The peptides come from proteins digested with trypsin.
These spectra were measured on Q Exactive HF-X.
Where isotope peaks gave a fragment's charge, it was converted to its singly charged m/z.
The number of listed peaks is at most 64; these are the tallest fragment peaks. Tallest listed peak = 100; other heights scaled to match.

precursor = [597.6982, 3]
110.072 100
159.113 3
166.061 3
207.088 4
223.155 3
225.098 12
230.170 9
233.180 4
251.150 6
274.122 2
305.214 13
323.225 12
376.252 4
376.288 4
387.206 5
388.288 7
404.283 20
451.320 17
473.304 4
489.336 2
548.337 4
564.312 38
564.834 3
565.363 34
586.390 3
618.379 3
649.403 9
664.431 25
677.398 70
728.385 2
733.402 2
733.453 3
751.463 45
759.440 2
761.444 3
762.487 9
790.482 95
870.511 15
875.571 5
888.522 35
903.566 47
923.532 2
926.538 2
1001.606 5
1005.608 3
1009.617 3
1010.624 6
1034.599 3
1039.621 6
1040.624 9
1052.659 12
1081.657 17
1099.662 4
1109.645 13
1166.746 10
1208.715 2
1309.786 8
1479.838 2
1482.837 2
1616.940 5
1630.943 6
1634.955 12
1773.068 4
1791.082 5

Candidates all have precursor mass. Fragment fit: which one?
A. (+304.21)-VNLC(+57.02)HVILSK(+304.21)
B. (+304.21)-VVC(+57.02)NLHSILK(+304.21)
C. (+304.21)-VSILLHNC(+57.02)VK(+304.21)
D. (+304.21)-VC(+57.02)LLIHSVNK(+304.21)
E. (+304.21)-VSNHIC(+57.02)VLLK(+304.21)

D, i.e. (+304.21)-VC(+57.02)LLIHSVNK(+304.21). Matched b and y ions per candidate: 2 for A, 2 for B, 3 for C, 12 for D and 2 for E.

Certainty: 99%
Marked peaks:
110.072  imm H
207.088  internal HS-18
223.155  internal IH-28
225.098  internal HS
251.150  internal IH
274.122  internal C(+57.02)L
305.214  intact tag
376.288  a1
387.206  internal C(+57.02)LL
404.283  b1
451.320  y1
548.337  y2-17
564.312  b2
565.363  y2
649.403  a3
664.431  y3
677.398  b3
733.453  y4-18
751.463  y4
762.487  a4
790.482  b4
870.511  y5-18
875.571  a5
888.522  y5
903.566  b5
1001.606  y6
1040.624  b6
1109.645  b7-18
1208.715  b8-18
1791.082  precursor